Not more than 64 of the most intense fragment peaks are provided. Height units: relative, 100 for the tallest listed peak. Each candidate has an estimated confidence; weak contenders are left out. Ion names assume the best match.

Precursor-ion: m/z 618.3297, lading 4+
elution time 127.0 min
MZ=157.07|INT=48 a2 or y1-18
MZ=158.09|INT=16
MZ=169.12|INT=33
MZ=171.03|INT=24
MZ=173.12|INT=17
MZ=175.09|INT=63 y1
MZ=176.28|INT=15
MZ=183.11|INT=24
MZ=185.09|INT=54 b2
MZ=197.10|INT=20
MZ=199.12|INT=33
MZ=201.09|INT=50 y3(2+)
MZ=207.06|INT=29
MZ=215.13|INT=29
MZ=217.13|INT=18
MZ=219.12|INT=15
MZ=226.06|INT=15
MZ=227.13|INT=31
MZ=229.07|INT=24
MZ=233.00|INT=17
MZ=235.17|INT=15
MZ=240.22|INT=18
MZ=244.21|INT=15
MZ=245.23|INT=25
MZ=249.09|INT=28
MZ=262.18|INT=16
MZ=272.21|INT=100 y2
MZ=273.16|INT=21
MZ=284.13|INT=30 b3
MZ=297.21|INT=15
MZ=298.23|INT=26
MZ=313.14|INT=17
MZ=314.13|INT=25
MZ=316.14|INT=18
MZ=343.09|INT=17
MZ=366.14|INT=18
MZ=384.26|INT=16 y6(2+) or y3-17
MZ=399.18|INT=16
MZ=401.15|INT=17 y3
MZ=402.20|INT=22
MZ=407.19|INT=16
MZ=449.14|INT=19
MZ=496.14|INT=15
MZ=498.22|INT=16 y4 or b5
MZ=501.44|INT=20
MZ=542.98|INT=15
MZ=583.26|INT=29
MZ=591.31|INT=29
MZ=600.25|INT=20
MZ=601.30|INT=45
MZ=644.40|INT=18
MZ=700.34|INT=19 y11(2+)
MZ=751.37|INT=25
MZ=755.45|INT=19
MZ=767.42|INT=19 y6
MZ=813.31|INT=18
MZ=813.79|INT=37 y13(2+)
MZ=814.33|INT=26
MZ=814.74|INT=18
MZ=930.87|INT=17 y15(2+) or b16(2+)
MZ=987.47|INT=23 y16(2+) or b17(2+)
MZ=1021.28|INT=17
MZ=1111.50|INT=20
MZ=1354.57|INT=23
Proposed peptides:
#1 SPVVDISFPEIEKFDRLPEPR - 99%
PTMs: none
Formula: C113H176N28O34
Calculated mass: 2469.2904 Da
Backbone bonds with an ion: 8 of 20
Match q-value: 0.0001
From protein: tRNA-2-methylthio-N(6)-dimethylallyladenosine synthase (miaB, P0AEI3)
Protein positions: 123-143
Taxon: Escherichia coli
Residues whose order the peaks leave open: S1-P2, V4-F8, P9-E10, I11-D15, R16-P18

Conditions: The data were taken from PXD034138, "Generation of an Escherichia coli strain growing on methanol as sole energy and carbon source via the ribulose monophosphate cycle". Organism(s): Escherichia coli. Experimental condition: material: cells. The digesting enzyme was trypsin. Recorded on Orbitrap Fusion Lumos. MS2 resolution: low (0.5 m/z tolerance).